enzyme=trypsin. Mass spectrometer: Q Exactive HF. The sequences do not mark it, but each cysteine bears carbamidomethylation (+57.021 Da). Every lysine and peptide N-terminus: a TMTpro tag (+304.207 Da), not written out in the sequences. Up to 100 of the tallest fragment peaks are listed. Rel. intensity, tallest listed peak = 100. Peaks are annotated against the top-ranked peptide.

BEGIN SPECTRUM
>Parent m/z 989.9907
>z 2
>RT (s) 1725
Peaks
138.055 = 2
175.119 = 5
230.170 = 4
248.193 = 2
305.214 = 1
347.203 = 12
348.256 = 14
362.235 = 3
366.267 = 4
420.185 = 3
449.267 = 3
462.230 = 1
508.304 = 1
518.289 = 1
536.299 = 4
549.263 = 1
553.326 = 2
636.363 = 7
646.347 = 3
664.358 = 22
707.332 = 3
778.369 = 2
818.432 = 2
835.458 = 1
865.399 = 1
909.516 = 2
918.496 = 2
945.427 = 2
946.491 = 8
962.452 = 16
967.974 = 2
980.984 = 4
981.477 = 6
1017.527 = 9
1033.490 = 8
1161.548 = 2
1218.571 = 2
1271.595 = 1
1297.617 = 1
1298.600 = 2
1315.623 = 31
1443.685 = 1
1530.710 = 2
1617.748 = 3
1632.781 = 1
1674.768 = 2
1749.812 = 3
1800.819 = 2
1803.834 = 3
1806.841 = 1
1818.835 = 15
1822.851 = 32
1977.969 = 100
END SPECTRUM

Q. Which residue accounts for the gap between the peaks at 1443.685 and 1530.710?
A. They sit 87.025 apart, and that matches serine (S) (residue mass 87.032).

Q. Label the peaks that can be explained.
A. y1 175.119, y3 347.203, y4 462.230, y5 549.263, y7 707.332, y8 778.369, y9 865.399, y10 962.452, y11 1033.490, y12 1161.548, y13 1218.571, y14 1315.623, y15 1443.685, y16 1530.710, y17 1617.748, b1 362.235, b2 449.267, b3 536.299, b4 664.358, b6 818.432, b7 946.491, b8 1017.527, b15 1632.781, y10-NH3 945.427, y14-H2O 1297.617, y14-NH3 1298.600, b3-H2O 518.289, b4-H2O 646.347, a3 508.304, a4 636.363, a7 918.496, precursor-H2O²⁺ 980.984, precursor-NH3²⁺ 981.477, tag ion 305.214

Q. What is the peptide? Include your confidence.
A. GSSQPGQAPSAGTSDTAR
Probability: 99%

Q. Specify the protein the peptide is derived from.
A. Breast carcinoma-amplified sequence 1 homolog (Bcas1, Q3ZB98), residues 342 to 359.

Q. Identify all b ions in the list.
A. b1, b2, b3, b4, b6, b7, b8 and b15.

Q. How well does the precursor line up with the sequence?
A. Error in ppm: -0.4 (calculated m/z 989.9911).

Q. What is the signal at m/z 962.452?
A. The peak at m/z 962.452 is assigned to y10, which represents the last 10 residues (PSAGTSDTAR), charge 1+.